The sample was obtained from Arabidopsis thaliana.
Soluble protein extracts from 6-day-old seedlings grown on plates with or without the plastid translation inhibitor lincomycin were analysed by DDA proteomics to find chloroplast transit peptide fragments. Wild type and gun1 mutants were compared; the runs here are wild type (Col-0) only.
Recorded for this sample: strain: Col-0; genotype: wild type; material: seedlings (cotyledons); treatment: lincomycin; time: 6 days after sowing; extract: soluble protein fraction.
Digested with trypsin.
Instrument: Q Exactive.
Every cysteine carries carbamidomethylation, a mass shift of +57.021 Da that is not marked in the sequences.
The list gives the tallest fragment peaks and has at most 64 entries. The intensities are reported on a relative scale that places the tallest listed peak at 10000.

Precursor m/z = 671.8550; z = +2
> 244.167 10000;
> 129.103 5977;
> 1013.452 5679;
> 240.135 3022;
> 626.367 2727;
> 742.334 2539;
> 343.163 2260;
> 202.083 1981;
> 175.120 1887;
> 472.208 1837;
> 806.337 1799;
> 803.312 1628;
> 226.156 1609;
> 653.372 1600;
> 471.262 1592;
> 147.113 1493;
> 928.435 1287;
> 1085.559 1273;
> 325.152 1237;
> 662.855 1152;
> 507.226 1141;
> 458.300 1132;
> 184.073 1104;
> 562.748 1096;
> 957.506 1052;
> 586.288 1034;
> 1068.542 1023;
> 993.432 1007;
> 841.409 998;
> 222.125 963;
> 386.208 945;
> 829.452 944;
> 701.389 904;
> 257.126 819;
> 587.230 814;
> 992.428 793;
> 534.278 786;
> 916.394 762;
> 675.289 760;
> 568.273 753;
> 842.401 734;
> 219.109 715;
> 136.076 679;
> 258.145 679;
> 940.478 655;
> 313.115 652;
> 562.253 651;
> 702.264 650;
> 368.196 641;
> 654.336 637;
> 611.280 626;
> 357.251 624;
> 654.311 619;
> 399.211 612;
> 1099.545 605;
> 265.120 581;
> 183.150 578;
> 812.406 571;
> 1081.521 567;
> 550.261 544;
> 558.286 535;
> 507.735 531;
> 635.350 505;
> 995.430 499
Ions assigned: y1 +K (147.113), y2 +P (244.167), y3 +L (357.251), y4 +T (458.300), y6 +QD (701.389), y7 +Q (829.452), y8 +Q (957.506), y9 +Q (1085.559), b2 +EK (258.145), b3 +Q (386.208), b9 (1099.545), y1-H2O (129.103), y2-H2O (226.156), y7-NH3 (812.406), y8-NH3 (940.478), y9-NH3 (1068.542), y9-H2O²⁺ (534.278), b2-H2O (240.135), b3-H2O (368.196), b9-H2O (1081.521), precursor-H2O²⁺ (662.855)
Best candidate: EKQQQQDTLPK (99%)
Mods: none | Chemical formula: C56H95N17O21 | Calculated mass: 1341.6888 Da | Error: +4.9 ppm | Bond coverage: 8 of 10 | Observed mass: 1341.695 Da